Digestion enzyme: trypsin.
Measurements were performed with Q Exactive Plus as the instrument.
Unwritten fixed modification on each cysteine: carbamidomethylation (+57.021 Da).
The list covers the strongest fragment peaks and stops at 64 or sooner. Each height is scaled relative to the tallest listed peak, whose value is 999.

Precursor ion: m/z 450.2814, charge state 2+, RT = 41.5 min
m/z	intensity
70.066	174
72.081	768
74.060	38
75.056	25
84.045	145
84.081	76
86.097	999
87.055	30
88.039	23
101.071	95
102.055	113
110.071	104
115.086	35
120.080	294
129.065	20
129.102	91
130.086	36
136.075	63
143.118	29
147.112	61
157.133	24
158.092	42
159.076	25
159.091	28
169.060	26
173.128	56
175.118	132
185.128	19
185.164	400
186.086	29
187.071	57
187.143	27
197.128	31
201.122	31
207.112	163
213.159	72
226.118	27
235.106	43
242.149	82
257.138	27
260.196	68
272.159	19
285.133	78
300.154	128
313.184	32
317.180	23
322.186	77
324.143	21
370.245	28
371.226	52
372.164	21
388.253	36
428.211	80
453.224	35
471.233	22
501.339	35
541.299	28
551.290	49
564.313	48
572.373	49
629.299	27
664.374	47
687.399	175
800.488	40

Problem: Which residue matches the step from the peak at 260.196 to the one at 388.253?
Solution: Delta = 128.057; match: glutamine (Q) (residue mass 128.059).

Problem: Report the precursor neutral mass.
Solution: 898.548 Da, from (m/z − 1.00728) × 2.

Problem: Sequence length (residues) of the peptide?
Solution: 8 residues.

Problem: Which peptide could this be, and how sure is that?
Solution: VLDALQIK, probability 0.99

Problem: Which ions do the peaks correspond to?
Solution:
- y1, 147.112
- y2, 260.196
- y3, 388.253
- y4, 501.339
- y5, 572.373
- y6, 687.399
- y7, 800.488
- b2, 213.159
- y1-18, 129.102
- y1-17, 130.086
- y3-18, 370.245
- y3-17, 371.226
- a2, 185.164
- internal-AL-28, 157.133
- internal-DA-28, 159.076
- internal-AL, 185.128
- internal-DA, 187.071
- internal-LQ, 242.149
- internal-LDA, 300.154
- internal-ALQ, 313.184
- internal-DALQ, 428.211
- Imm-V, 72.081
- Imm-Q-17, 84.045
- Imm-K-17, 84.081
- Imm-L/I, 86.097
- Imm-D, 88.039
- Imm-Q, 101.071

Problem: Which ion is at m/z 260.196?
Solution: Identity of m/z 260.196: y2 - the last 2 residues (IK), charge 1+.